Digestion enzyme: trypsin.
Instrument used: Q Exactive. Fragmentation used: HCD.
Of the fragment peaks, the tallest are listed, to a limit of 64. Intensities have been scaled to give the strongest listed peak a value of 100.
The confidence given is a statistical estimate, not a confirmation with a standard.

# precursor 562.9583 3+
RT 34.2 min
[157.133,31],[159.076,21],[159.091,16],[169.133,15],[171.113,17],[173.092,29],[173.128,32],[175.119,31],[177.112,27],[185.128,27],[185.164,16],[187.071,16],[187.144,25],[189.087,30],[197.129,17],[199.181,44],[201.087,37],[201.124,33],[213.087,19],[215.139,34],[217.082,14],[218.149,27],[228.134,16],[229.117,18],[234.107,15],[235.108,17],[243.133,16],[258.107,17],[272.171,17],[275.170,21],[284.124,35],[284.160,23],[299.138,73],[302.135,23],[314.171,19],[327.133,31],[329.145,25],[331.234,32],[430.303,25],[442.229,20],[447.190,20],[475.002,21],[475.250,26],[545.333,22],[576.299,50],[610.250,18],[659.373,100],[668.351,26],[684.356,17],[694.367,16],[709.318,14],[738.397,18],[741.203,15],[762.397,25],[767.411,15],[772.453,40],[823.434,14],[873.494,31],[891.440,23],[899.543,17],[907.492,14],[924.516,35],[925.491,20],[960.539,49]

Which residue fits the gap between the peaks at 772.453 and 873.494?
The gap comes to 101.041. The residue that fits is threonine (T), residue mass 101.048.

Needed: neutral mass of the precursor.
Subtract 1.00728 from the m/z and multiply the result by 3: 1685.853 Da.

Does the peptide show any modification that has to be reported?
None.

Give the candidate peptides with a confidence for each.
YYAETVSTLNDVLAK
Chance of being right: 99%

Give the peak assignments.
y6 = 659.373 | a2 = 299.138 | y9 = 960.539 | y7 = 772.453 | int AET-H2O = 284.124 | y2-NH3 = 201.124 | y3 = 331.234 | b2 = 327.133 | y8 = 873.494 | y2 = 218.149 | y4 = 430.303 | y14++ = 762.397 | int NDV = 329.145 | int AET = 302.135 | y5 = 545.333 | int LNDV = 442.229 | b5-H2O = 610.250 | b6-H2O = 709.318

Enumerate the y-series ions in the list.
y2, y3, y4, y5, y6, y7, y8, y9 and y14.